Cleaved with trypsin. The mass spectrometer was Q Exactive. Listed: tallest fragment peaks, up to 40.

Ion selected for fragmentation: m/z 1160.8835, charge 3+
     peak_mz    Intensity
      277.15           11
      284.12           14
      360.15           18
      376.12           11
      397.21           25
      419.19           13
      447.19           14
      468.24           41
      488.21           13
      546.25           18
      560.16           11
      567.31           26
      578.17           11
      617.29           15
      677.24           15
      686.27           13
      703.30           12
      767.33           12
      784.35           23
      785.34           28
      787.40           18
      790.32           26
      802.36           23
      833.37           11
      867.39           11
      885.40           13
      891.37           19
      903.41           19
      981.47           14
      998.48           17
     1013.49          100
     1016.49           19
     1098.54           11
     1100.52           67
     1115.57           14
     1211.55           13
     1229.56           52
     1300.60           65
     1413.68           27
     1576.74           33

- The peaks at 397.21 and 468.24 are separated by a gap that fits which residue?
  The separation is 71.03, consistent with alanine (A) at residue mass 71.04.

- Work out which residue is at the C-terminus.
  Lysine (K)

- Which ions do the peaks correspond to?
  y3 (397.21), y4 (468.24), y5 (567.31), y7 (787.40), y9 (1013.49), y10 (1100.52), y11 (1229.56), y12 (1300.60), y13 (1413.68), y14 (1576.74), b4 (360.15), b5 (488.21), b7 (703.30), b8 (802.36), b9 (903.41), b10 (1016.49), b11 (1115.57), y11-H2O (1211.55), b7-NH3 (686.27), b8-H2O (784.35), b8-NH3 (785.34), b9-H2O (885.40), b10-H2O (998.48), b11-NH3 (1098.54), int(YL) (277.15), int(PEG) (284.12), int(DME) (376.12), int(PEGY) (447.19), int(PEGYV) (546.25), int(PEGYVA) (617.29)

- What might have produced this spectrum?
  SSNAQNTVTIVDMESDLVYLAESPEGYVAYSK
Reliability: 99%

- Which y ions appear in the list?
  y3, y4, y5, y7, y9, y10, y11, y12, y13 and y14.